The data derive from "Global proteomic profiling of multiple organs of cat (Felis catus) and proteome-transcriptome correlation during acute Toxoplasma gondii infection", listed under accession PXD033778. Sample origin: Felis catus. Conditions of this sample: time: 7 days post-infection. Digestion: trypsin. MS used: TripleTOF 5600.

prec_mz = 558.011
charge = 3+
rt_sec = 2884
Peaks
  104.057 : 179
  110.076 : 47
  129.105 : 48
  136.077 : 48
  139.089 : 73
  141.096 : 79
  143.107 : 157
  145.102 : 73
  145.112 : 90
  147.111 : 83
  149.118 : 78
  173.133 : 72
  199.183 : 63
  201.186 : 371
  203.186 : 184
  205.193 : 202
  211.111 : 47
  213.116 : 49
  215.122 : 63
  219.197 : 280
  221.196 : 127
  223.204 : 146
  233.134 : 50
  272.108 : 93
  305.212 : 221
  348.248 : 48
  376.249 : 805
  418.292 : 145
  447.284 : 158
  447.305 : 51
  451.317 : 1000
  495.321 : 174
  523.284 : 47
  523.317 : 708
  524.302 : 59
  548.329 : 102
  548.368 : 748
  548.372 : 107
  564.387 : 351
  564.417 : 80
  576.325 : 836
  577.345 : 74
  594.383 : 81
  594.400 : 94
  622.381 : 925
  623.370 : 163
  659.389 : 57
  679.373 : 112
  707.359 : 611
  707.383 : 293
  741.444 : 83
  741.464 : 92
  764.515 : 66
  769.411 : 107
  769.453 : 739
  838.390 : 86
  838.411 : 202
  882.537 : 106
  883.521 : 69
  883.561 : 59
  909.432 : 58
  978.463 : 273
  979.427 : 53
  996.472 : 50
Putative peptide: [+304.2054]-AFVFILEPK[+304.2054] (0.99)
Elemental formula: C68[13C]14H130N16[15N]2O18
Calculated monoisotopic mass: 1671.0221 Da
Matched intensity: 37%
Backbone bonds with an ion: 7 of 8
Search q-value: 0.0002
Measured neutral mass: 1671.011 Da
Matched peaks: 305.212 is tag ion | 376.249 is b1+ | 451.317 is y1+ | 495.321 is a2+ | 523.317 is b2+ | 548.372 is y2+ | 622.381 is b3+ | 769.453 is b4+ | 882.537 is b5+
Likely co-fragmented peptide: [+304.2054]-AAEMMASLLK[+304.2054] (3+, m/z 558.32): 447.284 is b2+ | 576.325 is b3+ | 764.515 is y4+ | 838.411 is b5+ | 996.472 is b7+